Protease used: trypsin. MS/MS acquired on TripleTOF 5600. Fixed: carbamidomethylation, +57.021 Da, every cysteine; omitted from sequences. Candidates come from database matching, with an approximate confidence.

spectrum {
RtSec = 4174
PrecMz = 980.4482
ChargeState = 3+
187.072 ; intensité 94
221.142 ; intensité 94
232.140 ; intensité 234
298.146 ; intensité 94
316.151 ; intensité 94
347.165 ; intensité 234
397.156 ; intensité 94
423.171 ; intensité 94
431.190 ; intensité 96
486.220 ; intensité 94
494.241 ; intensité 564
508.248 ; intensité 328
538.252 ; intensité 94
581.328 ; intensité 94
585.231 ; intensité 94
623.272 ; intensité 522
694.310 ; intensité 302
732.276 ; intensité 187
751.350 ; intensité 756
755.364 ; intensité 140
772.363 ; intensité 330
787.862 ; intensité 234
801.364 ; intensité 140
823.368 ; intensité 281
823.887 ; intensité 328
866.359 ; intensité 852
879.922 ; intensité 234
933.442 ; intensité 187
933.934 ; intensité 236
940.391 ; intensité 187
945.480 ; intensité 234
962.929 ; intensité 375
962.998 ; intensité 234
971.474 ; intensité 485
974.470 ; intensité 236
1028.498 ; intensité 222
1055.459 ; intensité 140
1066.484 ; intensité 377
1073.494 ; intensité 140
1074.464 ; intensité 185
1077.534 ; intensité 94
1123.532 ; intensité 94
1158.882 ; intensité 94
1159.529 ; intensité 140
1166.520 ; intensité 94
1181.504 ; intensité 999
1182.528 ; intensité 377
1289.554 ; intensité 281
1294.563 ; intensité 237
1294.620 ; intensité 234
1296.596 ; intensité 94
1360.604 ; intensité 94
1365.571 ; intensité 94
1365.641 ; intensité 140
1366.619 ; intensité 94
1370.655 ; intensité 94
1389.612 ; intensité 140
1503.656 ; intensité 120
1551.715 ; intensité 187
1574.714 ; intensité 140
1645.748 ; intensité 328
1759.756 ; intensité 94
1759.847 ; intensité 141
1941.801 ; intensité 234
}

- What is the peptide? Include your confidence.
  #1 GFGFVTYSDVSEVDAAIDSLDGAEFDGR, confident

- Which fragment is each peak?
  232.140 [y2]; 347.165 [y3]; 494.241 [y4]; 623.272 [y5]; 694.310 [y6]; 751.350 [y7]; 866.359 [y8]; 1066.484 [y10]; 1181.504 [y11]; 1365.641 [y13]; 1551.715 [y15]; 933.934 [y18^2+]; 508.248 [b5]; 772.363 [b7]; 1073.494 [b10]; 1289.554 [b12]; 1503.656 [b14]; 1574.714 [b15]; 1645.748 [b16]; 187.072 [int(DA)]; 316.151 [int(VSE)]

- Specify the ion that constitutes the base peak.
  The m/z 1181.504 peak is y11, meaning the last 11 residues (DSLDGAEFDGR), charge 1+.